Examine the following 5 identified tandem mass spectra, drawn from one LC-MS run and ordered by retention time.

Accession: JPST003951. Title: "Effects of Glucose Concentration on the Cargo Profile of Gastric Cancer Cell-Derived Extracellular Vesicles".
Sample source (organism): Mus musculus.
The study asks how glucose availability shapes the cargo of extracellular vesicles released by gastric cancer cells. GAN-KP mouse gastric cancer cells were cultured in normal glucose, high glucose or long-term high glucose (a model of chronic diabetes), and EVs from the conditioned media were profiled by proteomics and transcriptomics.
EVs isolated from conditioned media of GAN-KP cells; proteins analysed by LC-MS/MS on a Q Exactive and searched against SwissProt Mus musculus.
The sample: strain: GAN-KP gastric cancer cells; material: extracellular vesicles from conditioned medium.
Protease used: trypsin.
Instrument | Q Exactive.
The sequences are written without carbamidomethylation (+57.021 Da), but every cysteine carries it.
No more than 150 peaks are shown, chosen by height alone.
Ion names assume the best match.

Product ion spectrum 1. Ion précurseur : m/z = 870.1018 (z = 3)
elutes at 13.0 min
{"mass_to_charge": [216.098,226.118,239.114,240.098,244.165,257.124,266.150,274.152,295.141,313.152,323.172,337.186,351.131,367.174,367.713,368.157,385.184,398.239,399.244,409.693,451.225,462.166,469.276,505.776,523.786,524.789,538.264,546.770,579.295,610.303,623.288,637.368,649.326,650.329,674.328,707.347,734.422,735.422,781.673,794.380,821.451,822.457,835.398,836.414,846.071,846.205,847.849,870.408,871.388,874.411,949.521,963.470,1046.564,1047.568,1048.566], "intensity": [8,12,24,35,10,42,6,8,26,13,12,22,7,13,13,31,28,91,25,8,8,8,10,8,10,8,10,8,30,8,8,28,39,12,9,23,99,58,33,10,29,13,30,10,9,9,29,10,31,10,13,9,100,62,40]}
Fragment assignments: 216.098 [b3], 226.118 [internal PQ], 244.165 [y2], 257.124 [internal QQ], 266.150 [internal PPA], 295.141 [b4-H2O], 313.152 [b4], 323.172 [internal PPQ], 337.186 [internal PPAA], 367.713 [y8++], 385.184 [internal QQQ], 398.239 [y4], 399.244 [y4 isotope], 469.276 [y5], 523.786 [y12++], 538.264 [b6], 579.295 [y13-NH3++], 637.368 [y7], 707.347 [internal PPQQQQ], 734.422 [y8], 735.422 [y8 isotope], 794.380 [b8], 821.451 [y9], 822.457 [y9 isotope], 949.521 [y11], 963.470 [y19-NH3++], 1046.564 [y12], 1047.568 [y12 isotope], 1048.566 [y12 2nd isotope]
Call: GGTPPQQQQQQQQQPGASPPAAPGPK (confidence 90%)
Elemental formula: C110H174N36O38
Share of listed intensity explained: 67%
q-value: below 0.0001

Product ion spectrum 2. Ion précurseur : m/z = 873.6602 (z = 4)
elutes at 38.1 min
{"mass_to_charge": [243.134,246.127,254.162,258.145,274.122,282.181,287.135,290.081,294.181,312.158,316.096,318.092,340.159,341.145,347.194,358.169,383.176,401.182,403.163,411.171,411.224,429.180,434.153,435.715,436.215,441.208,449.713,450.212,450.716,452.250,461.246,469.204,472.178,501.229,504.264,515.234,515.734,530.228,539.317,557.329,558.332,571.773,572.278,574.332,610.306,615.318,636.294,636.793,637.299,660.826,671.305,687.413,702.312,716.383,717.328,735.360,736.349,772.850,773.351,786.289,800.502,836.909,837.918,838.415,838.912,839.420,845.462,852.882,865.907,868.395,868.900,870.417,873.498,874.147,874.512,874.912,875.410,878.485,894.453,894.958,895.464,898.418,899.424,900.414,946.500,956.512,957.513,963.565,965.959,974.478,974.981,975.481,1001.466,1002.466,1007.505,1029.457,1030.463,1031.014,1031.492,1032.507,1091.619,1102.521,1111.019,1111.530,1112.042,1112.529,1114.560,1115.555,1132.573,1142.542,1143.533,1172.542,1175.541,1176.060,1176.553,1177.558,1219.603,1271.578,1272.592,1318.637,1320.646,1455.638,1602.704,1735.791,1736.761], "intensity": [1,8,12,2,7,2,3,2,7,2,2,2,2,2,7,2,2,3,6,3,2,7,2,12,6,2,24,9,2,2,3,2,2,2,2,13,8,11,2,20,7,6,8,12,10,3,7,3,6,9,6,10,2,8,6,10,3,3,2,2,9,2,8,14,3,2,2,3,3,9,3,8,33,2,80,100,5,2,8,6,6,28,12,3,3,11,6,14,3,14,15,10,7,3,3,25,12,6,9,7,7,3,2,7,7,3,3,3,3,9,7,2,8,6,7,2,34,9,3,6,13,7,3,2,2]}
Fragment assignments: 243.134 [internal LE], 246.127 [internal CL-CO], 254.162 [b2], 258.145 [y2-H2O], 274.122 [internal CL], 282.181 [internal PIA], 290.081 [internal EC], 347.194 [y3], 403.163 [internal LEC], 411.224 [internal PIAE], 434.153 [internal CLC], 449.713 [b8++], 450.212 [b8++ isotope], 450.716 [b8++ 2nd isotope], 515.234 [b9++], 515.734 [b9++ isotope], 539.317 [y5-H2O], 557.329 [y5], 558.332 [y5 isotope], 571.773 [b10++], 572.278 [b10++ isotope], 636.294 [b11++], 636.793 [b11++ isotope], 735.360 [b7], 772.850 [b13++], 773.351 [b13++ isotope], 837.918 [y15++], 838.415 [y15++ isotope], 838.912 [y15++ 2nd isotope], 839.420 [y15++ 3rd isotope], 845.462 [y7], 852.882 [b14++], 870.417 [a8], 894.453 [y16++], 894.958 [y16++ isotope], 895.464 [y16++ 2nd isotope], 898.418 [b8], 899.424 [b8 isotope], 900.414 [b15-H2O++], 946.500 [y8], 965.959 [y17-NH3++], 974.478 [y17++], 974.981 [y17++ isotope], 975.481 [y17++ 2nd isotope], 1001.466 [a9], 1002.466 [a9 isotope], 1029.457 [b9], 1030.463 [b9 isotope], 1031.014 [y18++], 1102.521 [y19-NH3++], 1111.019 [y19++], 1114.560 [y9-H2O], 1115.555 [y9-H2O isotope], 1132.573 [y9], 1142.542 [b10], 1175.541 [y20++], 1271.578 [b11], 1272.592 [b11 isotope], 1318.637 [y11]
Call: RPHETGGYMLECLCLGNGKGEWTCKPIAEK (confidence 99%)
Elemental formula: C149H235N43O46S4
Share of listed intensity explained: 43%
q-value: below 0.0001

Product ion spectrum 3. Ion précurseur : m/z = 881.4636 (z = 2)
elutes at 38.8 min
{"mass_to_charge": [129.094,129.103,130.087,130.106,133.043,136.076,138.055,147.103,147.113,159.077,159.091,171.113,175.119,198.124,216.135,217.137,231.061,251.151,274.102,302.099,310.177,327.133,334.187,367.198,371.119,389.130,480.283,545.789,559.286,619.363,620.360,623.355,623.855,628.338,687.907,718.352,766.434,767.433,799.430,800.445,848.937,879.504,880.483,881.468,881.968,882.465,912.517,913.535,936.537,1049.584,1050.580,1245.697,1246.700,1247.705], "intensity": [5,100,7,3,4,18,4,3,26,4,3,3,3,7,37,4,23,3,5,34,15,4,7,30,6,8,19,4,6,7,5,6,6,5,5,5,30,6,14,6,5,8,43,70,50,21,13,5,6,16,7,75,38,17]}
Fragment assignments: 129.103 [y1-H2O], 130.087 [y1-NH3], 130.106 [y1-H2O isotope], 136.076 [immonium Y], 147.113 [y1], 159.077 [internal AS], 171.113 [internal LG], 198.124 [internal SK-H2O], 216.135 [internal SK], 217.137 [internal SK isotope], 231.061 [b2], 251.151 [internal HL], 274.102 [a3], 302.099 [b3], 310.177 [y2], 334.187 [internal PVH], 367.198 [y3], 371.119 [b4-H2O], 389.130 [b4], 480.283 [y4], 559.286 [b11-H2O++], 623.355 [y11++], 623.855 [y11++ isotope], 766.434 [y14++], 799.430 [y7], 881.468 [p++], 881.968 [p++ isotope], 882.465 [p++ 2nd isotope], 912.517 [y8], 1049.584 [y9], 1050.580 [y9 isotope], 1245.697 [y11], 1246.700 [y11 isotope], 1247.705 [y11 2nd isotope]
Call: DDASKPVHLTAFLGYK (confidence 99%)
Elemental formula: C81H124N20O24
Share of listed intensity explained: 84%
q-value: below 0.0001

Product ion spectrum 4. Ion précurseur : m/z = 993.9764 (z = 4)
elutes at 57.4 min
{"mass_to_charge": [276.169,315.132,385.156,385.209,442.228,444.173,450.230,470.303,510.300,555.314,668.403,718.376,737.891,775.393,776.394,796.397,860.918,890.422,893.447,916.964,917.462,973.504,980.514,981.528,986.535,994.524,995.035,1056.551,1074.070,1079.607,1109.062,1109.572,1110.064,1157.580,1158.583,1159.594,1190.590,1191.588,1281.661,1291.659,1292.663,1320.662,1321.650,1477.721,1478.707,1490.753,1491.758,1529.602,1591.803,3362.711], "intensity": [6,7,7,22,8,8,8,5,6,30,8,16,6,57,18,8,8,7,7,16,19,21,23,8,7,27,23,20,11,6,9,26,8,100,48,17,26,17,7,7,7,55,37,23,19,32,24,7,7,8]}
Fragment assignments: 276.169 [y2], 444.173 [b8++], 916.964 [y17++], 917.462 [y17++ isotope], 973.504 [y18++], 1109.062 [y21++], 1190.590 [y11], 1191.588 [y11 isotope], 1291.659 [y12], 1292.663 [y12 isotope], 1477.721 [y14], 1529.602 [b14]
Call: EEGGENRDQAQEDAQVAAEILEIADTPSGDKTSLETR (confidence 90%)
Elemental formula: C161H262N48O69
Share of listed intensity explained: 18%
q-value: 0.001

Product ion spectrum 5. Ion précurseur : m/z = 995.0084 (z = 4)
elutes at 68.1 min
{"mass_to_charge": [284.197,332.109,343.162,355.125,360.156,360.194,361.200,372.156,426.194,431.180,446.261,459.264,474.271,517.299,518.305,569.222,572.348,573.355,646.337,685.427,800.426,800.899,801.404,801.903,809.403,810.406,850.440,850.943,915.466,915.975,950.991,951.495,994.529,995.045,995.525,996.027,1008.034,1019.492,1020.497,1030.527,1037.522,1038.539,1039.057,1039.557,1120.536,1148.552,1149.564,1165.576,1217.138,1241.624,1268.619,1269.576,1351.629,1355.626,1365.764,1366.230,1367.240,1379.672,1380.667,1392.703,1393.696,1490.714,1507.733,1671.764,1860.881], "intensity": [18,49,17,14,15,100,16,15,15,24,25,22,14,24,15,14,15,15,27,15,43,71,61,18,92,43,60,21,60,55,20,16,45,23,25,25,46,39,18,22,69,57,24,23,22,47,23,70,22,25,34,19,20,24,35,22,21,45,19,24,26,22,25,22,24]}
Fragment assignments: 332.109 [internal SED], 343.162 [internal QDV], 360.194 [b3], 361.200 [b3 isotope], 431.180 [internal VSED], 446.261 [y4], 459.264 [b4], 517.299 [y5], 518.305 [y5 isotope], 572.348 [b5], 646.337 [y6], 685.427 [b6], 800.899 [b14++], 801.404 [b14++ isotope], 801.903 [b14++ 2nd isotope], 809.403 [y7], 810.406 [y7 isotope], 850.440 [b15++], 850.943 [b15++ isotope], 915.466 [y16-H2O++], 915.975 [y16-H2O++ isotope], 1019.492 [y9-H2O], 1020.497 [y9-H2O isotope], 1037.522 [y9], 1148.552 [y10-NH3], 1149.564 [y10-NH3 isotope], 1165.576 [y10], 1379.672 [y12], 1380.667 [y12 isotope], 1490.714 [y13-NH3], 1507.733 [y13]
Call: M[Oxidation]LVVLLQGTRENDDVVSEDLVQQDVQDLYEAGELK (confidence 90%)
Elemental formula: C170H278N44O63S
Share of listed intensity explained: 59%
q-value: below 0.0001